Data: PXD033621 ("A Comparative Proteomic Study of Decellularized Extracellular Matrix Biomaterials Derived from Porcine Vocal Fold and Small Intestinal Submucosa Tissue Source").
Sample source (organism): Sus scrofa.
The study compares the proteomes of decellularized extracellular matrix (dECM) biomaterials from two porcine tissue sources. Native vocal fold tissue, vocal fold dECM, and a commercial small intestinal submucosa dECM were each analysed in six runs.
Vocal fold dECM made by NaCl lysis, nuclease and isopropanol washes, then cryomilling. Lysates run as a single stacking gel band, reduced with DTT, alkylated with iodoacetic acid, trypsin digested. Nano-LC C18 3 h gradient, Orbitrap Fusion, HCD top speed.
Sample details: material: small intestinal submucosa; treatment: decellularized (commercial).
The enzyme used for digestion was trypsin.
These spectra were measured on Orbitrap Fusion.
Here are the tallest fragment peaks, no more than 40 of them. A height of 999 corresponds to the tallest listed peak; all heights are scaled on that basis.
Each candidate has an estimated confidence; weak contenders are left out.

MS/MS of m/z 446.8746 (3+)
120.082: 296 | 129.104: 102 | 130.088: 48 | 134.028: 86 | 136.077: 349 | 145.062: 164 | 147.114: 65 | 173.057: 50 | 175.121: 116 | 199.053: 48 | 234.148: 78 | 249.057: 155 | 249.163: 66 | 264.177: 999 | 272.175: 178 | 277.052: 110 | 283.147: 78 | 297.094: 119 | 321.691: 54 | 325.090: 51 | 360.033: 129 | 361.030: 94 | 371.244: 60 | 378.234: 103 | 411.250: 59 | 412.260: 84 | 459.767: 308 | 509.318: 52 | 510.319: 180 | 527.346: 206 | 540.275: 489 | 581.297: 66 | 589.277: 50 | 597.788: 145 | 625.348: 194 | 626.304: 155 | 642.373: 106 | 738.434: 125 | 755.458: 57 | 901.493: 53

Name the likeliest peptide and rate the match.
SGN(deam)C(cm)YLDVRPR, probability 99%

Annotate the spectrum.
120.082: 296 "?" | 129.104: 102 "?" | 130.088: 48 "?" | 134.028: 86 "?" | 136.077: 349 "immonium Y" | 145.062: 164 "b2+" | 147.114: 65 "?" | 173.057: 50 "int. GN(deam)" | 175.121: 116 "y1+" | 199.053: 48 "?" | 234.148: 78 "?" | 249.057: 155 "int. N(deam)C(cm)-CO" | 249.163: 66 "?" | 264.177: 999 "y4++" | 272.175: 178 "y2+" | 277.052: 110 "int. N(deam)C(cm)" | 283.147: 78 "?" | 297.094: 119 "int. C(cm)Y-CO" | 321.691: 54 "y5++" | 325.090: 51 "int. C(cm)Y" | 360.033: 129 "?" | 361.030: 94 "?" | 371.244: 60 "?" | 378.234: 103 "y6++" | 411.250: 59 "y3-NH3+" | 412.260: 84 "?" | 459.767: 308 "y7++" | 509.318: 52 "?" | 510.319: 180 "y4-NH3+" | 527.346: 206 "y4+" | 540.275: 489 "y8++" | 581.297: 66 "?" | 589.277: 50 "y9-NH3++" | 597.788: 145 "y9++" | 625.348: 194 "y5-NH3+" | 626.304: 155 "y10++" | 642.373: 106 "y5+" | 738.434: 125 "y6-NH3+" | 755.458: 57 "y6+" | 901.493: 53 "y7-NH3+"

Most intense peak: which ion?
mz=264.177; ion=y4++; description=the last 4 residues (VRPR), charge 2+

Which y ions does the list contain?
y1, y2, y4, y5, y6, y7, y8, y9 and y10.